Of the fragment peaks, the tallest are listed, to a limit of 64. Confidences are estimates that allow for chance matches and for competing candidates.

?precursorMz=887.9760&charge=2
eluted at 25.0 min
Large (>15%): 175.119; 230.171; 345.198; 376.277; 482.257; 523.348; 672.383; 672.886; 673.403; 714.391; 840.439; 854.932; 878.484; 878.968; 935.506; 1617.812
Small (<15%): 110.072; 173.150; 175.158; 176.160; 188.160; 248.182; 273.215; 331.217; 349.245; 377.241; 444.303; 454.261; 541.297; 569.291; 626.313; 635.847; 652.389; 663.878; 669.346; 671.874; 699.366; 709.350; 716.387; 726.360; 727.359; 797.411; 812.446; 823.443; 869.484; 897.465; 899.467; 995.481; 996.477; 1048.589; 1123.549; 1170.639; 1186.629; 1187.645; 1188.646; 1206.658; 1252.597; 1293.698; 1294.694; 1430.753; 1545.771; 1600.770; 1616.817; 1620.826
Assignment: (+229.16)-DHSGTLGPEEFK(+229.16)
Est. probability: 99%
Modifications: a TMT 6/10/11-plex tag on the N-terminus and a TMT 6/10/11-plex tag on K12; Chemical formula: C73[13C]8H125N17[15N]2O25; Theoretical neutral mass: 1773.9303 Da; Explained intensity: 47%; Bonds covered: 10 of 11; Precursor neutral mass: 1773.937 Da
Peak assignments: 110.072 = imm(H), 230.171 = tag ion, 345.198 = b1, 376.277 = y1, 454.261 = a2, 482.257 = b2, 523.348 = y2, 541.297 = a3, 569.291 = b3, 626.313 = b4, 652.389 = y3, 699.366 = a5, 709.350 = b5-H2O, 727.359 = b5, 812.446 = a6, 840.439 = b6, 878.484 = y5, 878.968 = precursor-H2O++, 897.465 = b7, 935.506 = y6, 1048.589 = y7, 1188.646 = y9-H2O, 1206.658 = y9, 1252.597 = b10, 1293.698 = y10, 1294.694 = y10 M+1, 1430.753 = y11

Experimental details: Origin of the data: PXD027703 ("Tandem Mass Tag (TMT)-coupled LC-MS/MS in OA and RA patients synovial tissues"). The sample analysed here came from Homo sapiens. Sample conditions: run type: fraction series; material: synovial tissue; mixed groups: rheumatoid arthritis pools and osteoarthritis pools; extract: high pH reversed-phase peptide fraction. Proteins were cut into peptides with trypsin. Measured on Q Exactive (HCD).